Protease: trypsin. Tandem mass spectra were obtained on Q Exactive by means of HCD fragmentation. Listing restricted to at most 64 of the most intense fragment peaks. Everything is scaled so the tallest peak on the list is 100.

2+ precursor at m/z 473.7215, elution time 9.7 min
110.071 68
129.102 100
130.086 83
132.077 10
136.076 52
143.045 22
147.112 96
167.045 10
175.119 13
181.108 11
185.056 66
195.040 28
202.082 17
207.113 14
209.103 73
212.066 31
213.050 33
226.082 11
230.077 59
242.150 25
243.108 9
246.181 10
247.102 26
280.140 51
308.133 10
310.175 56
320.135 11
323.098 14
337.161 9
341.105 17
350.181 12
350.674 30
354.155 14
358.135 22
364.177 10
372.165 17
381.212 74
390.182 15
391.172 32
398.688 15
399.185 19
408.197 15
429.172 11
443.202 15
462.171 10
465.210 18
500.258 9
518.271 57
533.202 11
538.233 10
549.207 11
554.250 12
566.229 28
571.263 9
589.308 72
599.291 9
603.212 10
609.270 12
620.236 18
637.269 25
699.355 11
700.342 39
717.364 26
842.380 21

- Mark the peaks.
  147.112 (y1), 310.175 (y2), 381.212 (y3), 518.271 (y4), 589.308 (y5), 717.364 (y6), 230.077 (b2), 358.135 (b3), 429.172 (b4), 566.229 (b5), 637.269 (b6), 129.102 (y1-H2O), 130.086 (y1-NH3), 500.258 (y4-H2O), 700.342 (y6-NH3), 350.674 (y6-NH3++), 212.066 (b2-H2O), 213.050 (b2-NH3), 341.105 (b3-NH3), 549.207 (b5-NH3), 620.236 (b6-NH3), 202.082 (a2), 538.233 (a5), 609.270 (a6), 465.210 (parent-NH3++), 181.108 (int. AH-CO), 209.103 (int. AH), 243.108 (int. NQ), 280.140 (int. AHA), 337.161 (int. QAH), 372.165 (int. HAY), 408.197 (int. QAHA), 443.202 (int. AHAY), 110.071 (imm H), 136.076 (imm Y)

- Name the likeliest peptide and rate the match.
  #1 DNQAHAYK	0.99

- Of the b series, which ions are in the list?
  b2, b3, b4, b5 and b6.

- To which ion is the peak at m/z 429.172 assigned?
  Ion b4 is the peak at m/z 429.172: the first 4 residues (DNQA), charge 1+.

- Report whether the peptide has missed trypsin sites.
  No site was missed.